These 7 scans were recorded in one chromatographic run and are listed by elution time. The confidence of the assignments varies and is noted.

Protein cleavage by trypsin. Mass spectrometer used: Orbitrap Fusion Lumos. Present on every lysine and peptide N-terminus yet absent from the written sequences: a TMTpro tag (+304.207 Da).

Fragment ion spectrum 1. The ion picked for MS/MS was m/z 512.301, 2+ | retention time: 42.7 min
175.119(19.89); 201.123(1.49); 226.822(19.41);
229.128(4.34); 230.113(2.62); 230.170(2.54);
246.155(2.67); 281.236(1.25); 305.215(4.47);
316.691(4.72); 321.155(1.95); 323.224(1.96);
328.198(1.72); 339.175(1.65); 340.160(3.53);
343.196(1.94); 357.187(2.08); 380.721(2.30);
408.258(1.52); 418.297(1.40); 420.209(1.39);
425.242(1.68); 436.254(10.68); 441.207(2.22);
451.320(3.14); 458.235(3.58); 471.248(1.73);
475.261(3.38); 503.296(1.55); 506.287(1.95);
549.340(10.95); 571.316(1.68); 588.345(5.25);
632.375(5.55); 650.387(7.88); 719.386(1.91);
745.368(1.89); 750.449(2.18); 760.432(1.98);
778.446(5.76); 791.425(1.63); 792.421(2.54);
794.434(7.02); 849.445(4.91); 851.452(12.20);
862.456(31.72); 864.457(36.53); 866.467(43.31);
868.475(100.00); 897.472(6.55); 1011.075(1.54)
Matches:
* LMATGAR (25%)
* LMTAGAR (15%)
The order of two neighbouring residues is in doubt.
Interpreted peaks (best match): 175.119 y1, 229.128 y2-NH3, 246.155 y2, 305.215 whole tag, 418.297 b1, 458.235 y5-NH3, 475.261 y5, 503.296 prec-H2O^2, 549.340 b2, 750.449 a5, 760.432 b5-H2O, 778.446 b5

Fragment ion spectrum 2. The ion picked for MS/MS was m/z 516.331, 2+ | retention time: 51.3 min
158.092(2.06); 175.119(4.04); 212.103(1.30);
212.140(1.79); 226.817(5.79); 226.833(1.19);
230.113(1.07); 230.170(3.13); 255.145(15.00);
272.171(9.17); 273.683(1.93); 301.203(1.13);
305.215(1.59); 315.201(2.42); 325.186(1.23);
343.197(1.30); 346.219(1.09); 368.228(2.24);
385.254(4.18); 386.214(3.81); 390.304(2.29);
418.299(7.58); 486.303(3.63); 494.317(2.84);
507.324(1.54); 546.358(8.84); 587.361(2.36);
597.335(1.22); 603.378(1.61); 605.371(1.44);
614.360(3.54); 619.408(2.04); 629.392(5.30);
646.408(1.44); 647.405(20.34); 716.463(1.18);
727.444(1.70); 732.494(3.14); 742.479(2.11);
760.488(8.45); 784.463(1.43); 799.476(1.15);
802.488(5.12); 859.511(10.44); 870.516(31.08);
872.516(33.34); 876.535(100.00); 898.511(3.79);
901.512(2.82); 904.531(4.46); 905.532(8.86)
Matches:
* LVATAPR (30%)
Interpreted peaks: 158.092 y1-NH3, 175.119 y1, 255.145 y2-NH3, 272.171 y2, 305.215 whole tag, 390.304 a1, 418.299 b1, 507.324 prec-H2O^2, 597.335 y6-NH3, 614.360 y6, 732.494 a5, 742.479 b5-H2O, 760.488 b5

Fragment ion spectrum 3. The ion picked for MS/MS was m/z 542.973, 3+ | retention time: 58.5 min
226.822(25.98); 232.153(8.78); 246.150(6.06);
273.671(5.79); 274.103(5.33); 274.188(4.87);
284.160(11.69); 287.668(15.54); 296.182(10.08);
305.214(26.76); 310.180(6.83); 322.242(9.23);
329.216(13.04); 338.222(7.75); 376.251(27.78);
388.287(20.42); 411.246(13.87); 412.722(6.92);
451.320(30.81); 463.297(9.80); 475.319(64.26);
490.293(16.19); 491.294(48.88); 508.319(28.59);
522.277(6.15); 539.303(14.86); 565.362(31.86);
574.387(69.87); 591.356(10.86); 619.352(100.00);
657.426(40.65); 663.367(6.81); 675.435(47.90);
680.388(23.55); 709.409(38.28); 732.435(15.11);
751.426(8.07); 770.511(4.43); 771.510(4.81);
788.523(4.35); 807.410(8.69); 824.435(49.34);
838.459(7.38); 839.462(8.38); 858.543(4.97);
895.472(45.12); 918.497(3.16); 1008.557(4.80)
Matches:
* WQLSGGNEK (55%)
Interpreted peaks: 305.214 whole tag, 451.320 y1, 463.297 a1, 491.294 b1, 591.356 a2, 619.352 b2, 732.435 b3, 751.426 y4, 895.472 y6, 1008.557 y7
Probably co-isolated: AVVTLSADNK/3 at m/z 542.66, with 475.319 b2, 565.362 y2, 574.387 b3, 675.435 b4, 680.388 y3, 788.523 b5, 838.459 y5

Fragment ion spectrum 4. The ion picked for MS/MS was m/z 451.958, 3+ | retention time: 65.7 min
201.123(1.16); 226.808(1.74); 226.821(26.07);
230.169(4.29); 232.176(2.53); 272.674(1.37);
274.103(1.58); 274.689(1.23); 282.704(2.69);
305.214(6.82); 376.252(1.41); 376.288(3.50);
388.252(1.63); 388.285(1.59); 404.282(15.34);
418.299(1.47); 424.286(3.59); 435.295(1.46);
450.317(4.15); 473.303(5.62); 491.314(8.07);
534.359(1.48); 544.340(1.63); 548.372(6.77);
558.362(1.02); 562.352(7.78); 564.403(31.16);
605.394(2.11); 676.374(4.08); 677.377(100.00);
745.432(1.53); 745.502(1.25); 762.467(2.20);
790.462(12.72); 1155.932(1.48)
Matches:
* VSADILK (70%)
Interpreted peaks: 274.103 int(SAD), 282.704 y2^2, 305.214 whole tag, 376.288 a1, 404.282 b1, 473.303 b2-H2O, 491.314 b2, 534.359 a3, 544.340 b3-H2O, 562.352 b3, 564.403 y2, 677.377 b4, 762.467 a5, 790.462 b5

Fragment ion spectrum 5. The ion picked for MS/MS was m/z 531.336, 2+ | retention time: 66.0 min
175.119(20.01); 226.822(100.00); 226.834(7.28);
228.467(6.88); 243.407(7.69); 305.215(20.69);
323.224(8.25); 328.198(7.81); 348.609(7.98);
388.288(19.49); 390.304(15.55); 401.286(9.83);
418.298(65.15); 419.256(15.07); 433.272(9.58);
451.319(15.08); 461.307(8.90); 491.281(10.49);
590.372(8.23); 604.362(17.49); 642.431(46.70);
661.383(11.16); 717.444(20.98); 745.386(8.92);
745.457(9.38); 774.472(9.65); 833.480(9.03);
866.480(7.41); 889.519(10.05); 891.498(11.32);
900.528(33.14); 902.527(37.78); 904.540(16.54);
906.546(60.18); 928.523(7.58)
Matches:
* DAIGLLR (70%)
* LGADILR (5%)
Another sequence also explains some of the peaks.
Interpreted peaks (best match): 175.119 y1, 305.215 whole tag, 401.286 y3, 491.281 b2, 604.362 b3, 642.431 y6, 661.383 b4, 774.472 b5

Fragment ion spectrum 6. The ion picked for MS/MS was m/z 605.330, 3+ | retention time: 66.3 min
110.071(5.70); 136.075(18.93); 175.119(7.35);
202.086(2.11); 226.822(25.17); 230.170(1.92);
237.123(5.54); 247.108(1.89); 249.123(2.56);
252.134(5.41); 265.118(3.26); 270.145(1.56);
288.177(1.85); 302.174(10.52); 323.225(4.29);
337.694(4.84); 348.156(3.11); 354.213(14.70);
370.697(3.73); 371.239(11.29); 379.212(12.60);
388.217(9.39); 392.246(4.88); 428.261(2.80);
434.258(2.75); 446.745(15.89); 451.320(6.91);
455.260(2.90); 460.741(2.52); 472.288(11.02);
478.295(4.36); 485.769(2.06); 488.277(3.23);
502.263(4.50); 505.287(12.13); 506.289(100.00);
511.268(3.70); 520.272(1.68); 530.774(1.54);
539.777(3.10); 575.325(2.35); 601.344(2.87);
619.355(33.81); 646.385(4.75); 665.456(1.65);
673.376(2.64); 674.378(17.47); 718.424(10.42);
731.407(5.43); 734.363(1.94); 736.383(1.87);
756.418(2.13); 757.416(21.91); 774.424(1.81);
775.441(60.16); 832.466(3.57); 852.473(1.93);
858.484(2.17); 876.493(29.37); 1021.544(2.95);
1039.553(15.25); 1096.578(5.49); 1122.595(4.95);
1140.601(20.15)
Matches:
* SNPATYTGVFTPVR (99%)
Formula: C76[13C]7H129N19[15N]2O24 | Calculated mass: 1812.9695 Da | Explained intensity: 58% | Bonds covered: 9 of 13
Interpreted peaks: 136.075 Imm-Y, 175.119 y1, 237.123 int(TY-CO), 247.108 int(TY-H2O), 249.123 int(FT), 252.134 int(PAT-H2O), 265.118 int(TY), 270.145 int(PAT), 354.213 y3-NH3, 371.239 y3, 392.246 b1, 455.260 y4-NH3, 472.288 y4, 478.295 a2, 488.277 b2-H2O, 506.289 b2, 601.344 y5-H2O, 619.355 y5, 646.385 a4, 674.378 b4, 718.424 y6, 757.416 b5-H2O, 858.484 y8-H2O, 876.493 y8, 1122.595 y10-H2O, 1140.601 y10

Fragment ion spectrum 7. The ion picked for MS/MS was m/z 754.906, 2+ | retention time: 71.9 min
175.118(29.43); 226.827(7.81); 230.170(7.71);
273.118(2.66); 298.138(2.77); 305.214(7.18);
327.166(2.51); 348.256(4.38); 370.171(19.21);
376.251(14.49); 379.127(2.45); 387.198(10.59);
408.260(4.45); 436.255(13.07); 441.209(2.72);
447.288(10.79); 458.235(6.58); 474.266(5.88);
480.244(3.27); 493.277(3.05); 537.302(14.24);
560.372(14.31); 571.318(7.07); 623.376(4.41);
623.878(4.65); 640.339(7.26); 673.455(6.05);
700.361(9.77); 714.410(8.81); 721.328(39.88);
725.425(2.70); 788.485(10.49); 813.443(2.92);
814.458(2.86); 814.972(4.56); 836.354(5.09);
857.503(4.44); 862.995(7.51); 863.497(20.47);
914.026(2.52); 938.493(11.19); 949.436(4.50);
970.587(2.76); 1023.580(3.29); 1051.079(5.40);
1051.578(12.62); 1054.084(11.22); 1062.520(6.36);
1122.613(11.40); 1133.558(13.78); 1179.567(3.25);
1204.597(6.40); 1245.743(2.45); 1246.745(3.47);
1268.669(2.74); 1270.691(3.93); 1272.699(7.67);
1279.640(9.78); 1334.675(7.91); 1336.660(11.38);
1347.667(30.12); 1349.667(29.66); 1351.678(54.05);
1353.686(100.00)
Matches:
* AALMLMFDHR (30%)
* AALLMMFDHR (10%)
The order of two neighbouring residues is in doubt.
Interpreted peaks (best match): 175.118 y1, 305.214 whole tag, 348.256 a1, 376.251 b1, 447.288 b2, 560.372 b3, 949.436 y7, 1062.520 y8, 1133.558 y9
Probably co-isolated: MTPPGLDKLPEAVER/3 at m/z 754.43, with 474.266 y4, 537.302 b2, 700.361 y6, 813.443 y7, 1245.743 y8